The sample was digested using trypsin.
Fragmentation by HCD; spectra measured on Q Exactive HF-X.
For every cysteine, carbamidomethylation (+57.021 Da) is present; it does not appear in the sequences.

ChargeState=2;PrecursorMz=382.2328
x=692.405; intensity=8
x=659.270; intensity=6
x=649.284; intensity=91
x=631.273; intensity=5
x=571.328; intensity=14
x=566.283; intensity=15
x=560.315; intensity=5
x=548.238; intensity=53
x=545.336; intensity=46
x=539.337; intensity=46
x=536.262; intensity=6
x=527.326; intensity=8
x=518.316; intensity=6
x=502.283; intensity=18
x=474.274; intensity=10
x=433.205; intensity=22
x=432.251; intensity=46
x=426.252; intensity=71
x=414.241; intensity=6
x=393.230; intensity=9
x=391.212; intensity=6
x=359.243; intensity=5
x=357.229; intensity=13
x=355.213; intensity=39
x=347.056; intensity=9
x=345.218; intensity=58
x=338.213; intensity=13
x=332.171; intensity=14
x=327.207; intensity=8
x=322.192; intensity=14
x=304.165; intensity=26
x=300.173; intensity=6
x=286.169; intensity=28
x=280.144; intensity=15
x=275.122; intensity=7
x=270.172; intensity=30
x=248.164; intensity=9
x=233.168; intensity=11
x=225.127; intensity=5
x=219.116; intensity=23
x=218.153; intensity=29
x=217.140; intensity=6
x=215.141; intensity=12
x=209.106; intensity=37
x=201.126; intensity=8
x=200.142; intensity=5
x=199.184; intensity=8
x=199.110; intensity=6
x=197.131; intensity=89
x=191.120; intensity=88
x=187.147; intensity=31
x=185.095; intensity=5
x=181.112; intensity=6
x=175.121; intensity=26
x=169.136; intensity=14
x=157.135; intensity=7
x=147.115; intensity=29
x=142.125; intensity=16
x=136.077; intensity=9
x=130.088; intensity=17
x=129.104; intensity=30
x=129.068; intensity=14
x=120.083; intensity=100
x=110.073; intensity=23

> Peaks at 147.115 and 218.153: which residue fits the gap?
The gap comes to 71.038. The residue that fits is alanine (A), residue mass 71.037.

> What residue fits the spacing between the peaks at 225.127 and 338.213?
The residue mass of leucine or isoleucine (L/I) is 113.084, which matches the gap of 113.086.

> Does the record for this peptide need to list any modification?
Yes, record cyclisation to pyroglutamate on the N-terminus.

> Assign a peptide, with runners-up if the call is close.
[-17.0265]-QILAHAK (0.99)

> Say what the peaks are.
Imm-H at 110.073, y1-H2O at 129.104, y1-NH3 at 130.088, y1 at 147.115, a2 at 197.131, y2-H2O at 200.142, y2-NH3 at 201.126, y2 at 218.153, b2 at 225.127, y5^2+ at 270.172, internal AHA at 280.144, b6-H2O^2+ at 300.173, internal LAH at 322.192, b3 at 338.213, y3 at 355.213, internal LAHA at 393.230, y4 at 426.252, y5 at 539.337
Looks chimeric with: AFISPTK, 2+, precursor 382.23. Ions: b2 at 219.116, y2 at 248.164, y3 at 345.218, y4 at 432.251, y5 at 545.336, y6 at 692.405